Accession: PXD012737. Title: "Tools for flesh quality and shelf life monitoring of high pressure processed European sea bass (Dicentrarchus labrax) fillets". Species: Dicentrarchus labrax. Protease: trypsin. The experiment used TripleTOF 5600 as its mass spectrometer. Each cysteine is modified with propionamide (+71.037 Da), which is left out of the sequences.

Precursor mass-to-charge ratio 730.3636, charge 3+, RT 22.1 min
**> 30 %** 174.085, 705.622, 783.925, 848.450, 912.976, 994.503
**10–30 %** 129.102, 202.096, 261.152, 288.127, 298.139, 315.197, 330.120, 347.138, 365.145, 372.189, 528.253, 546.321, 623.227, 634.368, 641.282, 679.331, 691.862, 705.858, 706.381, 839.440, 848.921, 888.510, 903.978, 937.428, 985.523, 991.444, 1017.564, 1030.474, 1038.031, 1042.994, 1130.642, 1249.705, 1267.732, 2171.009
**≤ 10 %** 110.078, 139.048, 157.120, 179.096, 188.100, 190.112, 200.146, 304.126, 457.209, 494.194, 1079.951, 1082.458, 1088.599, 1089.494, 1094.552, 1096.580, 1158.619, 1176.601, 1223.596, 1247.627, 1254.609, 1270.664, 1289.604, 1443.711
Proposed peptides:
#1 NSYEEALDHLETLKRENK - very high
Molecular formula: C93H149N27O34
Precursor error: -3.2 ppm
Matched intensity: 56%
Backbone bonds with an ion: 11 of 17
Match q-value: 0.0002
Residues whose order the peaks leave open: A6-L7, T12-E16, N17-K18
Fragment annotation: y1-H2O at 129.102 | a2 at 174.085 | y2 at 261.152 | b3-H2O at 347.138 | b3 at 365.145 | y3-H2O at 372.189 | b4 at 494.194 | b5 at 623.227 | y10²⁺ at 634.368 | y11²⁺ at 691.862 | y13²⁺ at 783.925 | y14-H2O²⁺ at 839.440 | y14²⁺ at 848.450 | y7 at 888.510 | y15-H2O²⁺ at 903.978 | y15²⁺ at 912.976 | y16²⁺ at 994.503 | y8 at 1017.564 | y17²⁺ at 1038.031 | y9 at 1130.642 | y10-H2O at 1249.705 | y10 at 1267.732